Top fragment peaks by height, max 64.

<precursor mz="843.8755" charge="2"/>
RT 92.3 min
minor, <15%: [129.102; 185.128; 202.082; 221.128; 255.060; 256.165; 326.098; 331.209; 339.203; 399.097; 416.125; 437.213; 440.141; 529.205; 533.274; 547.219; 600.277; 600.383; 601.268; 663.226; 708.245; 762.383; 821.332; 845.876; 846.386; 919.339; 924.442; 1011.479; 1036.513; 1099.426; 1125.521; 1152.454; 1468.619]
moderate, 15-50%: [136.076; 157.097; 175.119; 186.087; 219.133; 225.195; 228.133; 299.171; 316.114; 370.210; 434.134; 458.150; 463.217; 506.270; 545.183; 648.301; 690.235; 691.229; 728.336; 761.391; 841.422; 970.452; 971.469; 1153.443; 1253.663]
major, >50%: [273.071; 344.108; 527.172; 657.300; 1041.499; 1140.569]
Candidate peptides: {"[+27.9949]-DEANSYLDYAINALS": "90%"}
Monoisotopic mass: 1685.7421 Da | Backbone bonds with an ion: 8 of 14 | Protein's organism: Synechocystis sp. | Measured neutral mass: 1685.736 Da
Fragment ions: 136.076 imm. Y, 219.133 y2, 255.060 b2-H2O, 273.071 b2, 299.171 internal AIN, 316.114 a3, 326.098 b3-H2O, 344.108 b3, 370.210 internal AINA, 440.141 b4-H2O, 458.150 b4, 463.217 internal LDYA, 527.172 b5-H2O, 545.183 b5, 690.235 b6-H2O, 708.245 b6, 821.332 b7, 1099.426 b9, 1152.454 b10-H2O, 1468.619 b13

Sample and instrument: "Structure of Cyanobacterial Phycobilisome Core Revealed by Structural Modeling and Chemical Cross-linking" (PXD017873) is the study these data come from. Sample from Synechocystis sp. PCC 6803 substr. GT-S. Conditions of this sample: treatment: BS3 chemical cross-linking. Protease: trypsin. MS/MS acquired on Q Exactive HF.